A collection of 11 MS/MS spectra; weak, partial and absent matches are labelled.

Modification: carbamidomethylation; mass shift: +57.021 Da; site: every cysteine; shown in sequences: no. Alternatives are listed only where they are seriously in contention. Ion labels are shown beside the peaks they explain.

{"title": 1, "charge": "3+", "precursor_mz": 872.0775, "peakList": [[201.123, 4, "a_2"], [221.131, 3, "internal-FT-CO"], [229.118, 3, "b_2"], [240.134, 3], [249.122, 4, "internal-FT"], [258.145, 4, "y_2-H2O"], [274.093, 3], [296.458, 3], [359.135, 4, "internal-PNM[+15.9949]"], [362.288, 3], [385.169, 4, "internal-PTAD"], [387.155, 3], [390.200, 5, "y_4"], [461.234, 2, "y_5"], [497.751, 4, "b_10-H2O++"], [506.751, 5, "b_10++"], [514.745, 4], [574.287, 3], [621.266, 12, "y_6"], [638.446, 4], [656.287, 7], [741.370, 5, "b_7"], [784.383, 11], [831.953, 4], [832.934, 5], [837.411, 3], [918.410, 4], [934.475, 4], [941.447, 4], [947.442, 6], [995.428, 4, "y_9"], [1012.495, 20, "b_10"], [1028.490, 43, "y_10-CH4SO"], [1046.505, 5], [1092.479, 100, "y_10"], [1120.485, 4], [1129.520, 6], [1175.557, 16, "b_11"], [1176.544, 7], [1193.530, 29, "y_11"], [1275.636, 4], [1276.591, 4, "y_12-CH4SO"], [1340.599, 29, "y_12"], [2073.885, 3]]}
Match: VEKPTADAEAYVFTPNM[+15.9949]ICAGGEK
Probability: 99%
Intensity explained: 75% | Protein: Complement C1s subcomponent (C1S, P09871)

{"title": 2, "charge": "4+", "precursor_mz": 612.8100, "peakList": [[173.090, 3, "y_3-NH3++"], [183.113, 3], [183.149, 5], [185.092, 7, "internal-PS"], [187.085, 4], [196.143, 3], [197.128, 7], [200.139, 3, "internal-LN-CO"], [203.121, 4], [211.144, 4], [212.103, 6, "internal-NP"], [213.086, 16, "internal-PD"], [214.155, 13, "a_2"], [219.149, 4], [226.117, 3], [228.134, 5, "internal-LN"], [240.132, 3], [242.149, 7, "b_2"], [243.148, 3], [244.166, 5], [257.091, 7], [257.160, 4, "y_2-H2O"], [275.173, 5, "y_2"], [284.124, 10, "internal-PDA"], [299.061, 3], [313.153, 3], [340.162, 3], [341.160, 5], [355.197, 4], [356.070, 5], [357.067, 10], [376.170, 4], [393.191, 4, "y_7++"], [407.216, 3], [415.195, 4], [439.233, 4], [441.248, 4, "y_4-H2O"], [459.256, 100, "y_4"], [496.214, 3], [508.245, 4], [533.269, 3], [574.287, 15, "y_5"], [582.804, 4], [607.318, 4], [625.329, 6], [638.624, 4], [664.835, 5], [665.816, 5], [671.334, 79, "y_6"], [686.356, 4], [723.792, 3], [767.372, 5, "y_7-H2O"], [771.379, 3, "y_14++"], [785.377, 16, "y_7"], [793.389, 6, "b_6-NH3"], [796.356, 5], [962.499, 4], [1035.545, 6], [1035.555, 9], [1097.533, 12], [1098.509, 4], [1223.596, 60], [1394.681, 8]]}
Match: QLYNKYPDAVATWLNPDPSQK
Probability: 90%
Intensity explained: 55% | Protein: Osteopontin (SPP1, P10451)

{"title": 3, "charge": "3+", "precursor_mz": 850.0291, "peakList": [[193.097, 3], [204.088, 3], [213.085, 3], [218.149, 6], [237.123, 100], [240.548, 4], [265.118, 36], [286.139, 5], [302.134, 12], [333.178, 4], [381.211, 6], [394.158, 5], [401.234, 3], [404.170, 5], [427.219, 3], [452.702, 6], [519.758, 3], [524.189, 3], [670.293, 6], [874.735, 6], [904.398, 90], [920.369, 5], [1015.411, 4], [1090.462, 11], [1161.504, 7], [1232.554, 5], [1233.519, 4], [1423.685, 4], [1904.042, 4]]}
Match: no reliable match

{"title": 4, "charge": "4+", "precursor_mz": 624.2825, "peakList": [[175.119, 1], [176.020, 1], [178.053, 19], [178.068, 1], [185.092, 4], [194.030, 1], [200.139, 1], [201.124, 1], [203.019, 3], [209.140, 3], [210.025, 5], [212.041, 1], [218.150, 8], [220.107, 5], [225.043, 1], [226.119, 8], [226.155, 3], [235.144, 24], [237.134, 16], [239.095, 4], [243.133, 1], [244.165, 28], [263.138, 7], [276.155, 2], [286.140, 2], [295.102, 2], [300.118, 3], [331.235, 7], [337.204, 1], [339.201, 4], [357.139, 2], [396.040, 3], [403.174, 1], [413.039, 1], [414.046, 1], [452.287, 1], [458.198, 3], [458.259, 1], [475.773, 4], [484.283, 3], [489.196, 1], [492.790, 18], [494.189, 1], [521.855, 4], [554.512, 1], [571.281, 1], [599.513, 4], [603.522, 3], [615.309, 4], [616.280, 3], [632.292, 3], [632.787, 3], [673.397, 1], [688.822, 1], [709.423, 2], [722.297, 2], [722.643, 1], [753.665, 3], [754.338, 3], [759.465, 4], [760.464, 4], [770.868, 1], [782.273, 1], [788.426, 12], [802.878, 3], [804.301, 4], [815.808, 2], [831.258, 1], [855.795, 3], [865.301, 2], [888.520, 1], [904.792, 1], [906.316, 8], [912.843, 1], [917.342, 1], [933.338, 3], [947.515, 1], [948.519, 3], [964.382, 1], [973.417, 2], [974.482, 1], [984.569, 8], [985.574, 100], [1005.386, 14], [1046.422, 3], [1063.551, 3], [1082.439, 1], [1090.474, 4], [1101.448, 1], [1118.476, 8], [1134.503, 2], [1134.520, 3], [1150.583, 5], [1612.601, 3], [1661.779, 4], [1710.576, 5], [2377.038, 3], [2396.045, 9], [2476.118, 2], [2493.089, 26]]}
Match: no peptide assigned

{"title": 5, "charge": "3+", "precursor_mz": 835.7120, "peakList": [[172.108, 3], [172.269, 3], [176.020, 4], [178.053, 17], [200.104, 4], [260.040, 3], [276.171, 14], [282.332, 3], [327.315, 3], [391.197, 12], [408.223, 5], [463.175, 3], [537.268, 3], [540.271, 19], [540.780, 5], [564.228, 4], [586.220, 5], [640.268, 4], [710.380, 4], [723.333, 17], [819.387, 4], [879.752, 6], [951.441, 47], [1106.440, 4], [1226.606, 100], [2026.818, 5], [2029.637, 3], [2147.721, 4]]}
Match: no reliable match

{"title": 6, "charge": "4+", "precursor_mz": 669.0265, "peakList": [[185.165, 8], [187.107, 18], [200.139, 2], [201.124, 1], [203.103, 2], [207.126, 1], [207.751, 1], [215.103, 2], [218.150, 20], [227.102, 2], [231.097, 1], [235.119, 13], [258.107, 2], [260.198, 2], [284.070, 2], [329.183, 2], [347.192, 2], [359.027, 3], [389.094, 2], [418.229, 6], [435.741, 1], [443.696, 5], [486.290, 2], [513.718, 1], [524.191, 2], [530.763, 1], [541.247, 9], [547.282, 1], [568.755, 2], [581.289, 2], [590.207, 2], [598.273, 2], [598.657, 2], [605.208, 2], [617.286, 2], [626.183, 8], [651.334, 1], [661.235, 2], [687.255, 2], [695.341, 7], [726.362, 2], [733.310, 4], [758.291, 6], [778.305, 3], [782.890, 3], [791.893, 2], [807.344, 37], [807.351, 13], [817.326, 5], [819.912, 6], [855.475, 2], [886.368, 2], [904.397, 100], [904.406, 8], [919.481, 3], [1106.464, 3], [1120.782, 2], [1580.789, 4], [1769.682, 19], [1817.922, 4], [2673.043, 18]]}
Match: none found

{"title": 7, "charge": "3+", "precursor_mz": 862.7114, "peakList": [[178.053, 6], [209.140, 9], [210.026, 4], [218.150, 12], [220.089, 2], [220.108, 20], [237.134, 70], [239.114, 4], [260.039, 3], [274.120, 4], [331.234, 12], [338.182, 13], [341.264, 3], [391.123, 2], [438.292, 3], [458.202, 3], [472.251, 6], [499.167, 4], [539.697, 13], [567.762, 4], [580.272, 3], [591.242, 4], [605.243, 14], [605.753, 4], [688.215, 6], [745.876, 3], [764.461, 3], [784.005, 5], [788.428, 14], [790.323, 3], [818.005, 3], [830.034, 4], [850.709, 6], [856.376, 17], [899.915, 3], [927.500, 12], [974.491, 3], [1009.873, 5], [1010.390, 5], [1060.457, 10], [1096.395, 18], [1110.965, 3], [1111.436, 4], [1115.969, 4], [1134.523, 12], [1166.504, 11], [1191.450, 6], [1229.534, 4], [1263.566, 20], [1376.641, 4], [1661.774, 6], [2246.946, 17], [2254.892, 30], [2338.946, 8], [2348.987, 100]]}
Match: unidentified

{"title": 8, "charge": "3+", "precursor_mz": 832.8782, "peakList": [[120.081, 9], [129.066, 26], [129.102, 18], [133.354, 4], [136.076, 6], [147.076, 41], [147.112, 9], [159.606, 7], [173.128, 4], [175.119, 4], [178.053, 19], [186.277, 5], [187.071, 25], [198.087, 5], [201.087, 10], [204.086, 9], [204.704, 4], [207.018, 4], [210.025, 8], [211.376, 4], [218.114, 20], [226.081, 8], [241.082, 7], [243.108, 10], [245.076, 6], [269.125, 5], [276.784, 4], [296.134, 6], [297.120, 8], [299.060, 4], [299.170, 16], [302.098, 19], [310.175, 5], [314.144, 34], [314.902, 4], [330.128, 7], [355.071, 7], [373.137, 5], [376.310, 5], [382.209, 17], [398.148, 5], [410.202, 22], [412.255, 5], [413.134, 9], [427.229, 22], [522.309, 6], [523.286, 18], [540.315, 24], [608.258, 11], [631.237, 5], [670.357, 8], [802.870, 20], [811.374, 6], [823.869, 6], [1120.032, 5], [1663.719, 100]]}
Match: no confident match

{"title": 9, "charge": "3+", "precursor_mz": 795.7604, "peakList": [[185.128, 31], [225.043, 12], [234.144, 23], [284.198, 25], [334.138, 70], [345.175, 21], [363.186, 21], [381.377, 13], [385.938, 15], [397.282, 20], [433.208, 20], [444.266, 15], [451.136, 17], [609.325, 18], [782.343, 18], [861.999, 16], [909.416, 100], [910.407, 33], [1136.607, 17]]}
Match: unidentified

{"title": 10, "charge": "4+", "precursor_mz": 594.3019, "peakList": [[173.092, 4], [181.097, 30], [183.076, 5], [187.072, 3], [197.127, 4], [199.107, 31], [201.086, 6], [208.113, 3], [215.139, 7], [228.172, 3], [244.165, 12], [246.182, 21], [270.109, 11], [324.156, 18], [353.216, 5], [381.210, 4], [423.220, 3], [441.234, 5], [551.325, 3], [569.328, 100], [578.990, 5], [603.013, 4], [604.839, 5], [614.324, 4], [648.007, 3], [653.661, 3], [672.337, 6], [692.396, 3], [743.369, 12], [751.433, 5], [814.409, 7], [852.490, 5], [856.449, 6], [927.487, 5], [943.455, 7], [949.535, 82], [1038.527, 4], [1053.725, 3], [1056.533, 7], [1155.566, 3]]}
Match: unknown

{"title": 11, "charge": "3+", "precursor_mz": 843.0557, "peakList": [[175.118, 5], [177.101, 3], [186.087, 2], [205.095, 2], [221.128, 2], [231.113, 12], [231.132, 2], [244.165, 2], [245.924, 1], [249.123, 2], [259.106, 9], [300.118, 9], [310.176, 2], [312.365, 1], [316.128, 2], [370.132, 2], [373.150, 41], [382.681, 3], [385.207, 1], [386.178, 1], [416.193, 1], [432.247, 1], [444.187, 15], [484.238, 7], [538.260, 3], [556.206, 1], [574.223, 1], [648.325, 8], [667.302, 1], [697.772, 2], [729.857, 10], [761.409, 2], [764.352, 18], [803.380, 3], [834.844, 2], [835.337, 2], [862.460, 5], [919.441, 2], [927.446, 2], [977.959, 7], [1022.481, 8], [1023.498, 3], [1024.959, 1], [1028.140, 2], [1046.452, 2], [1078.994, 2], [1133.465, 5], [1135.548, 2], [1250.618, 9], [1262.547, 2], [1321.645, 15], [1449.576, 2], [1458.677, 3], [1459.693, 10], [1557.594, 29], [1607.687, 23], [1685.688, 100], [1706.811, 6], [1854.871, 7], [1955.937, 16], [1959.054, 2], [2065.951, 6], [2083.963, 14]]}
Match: unassigned

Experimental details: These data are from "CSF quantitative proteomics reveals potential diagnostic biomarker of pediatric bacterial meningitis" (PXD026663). Taxonomy: Homo sapiens. Enzymatic digestion was performed using trypsin. Acquisition was done on Q Exactive. Fragment peaks have been charge-reduced to 1+ wherever their charge could be determined.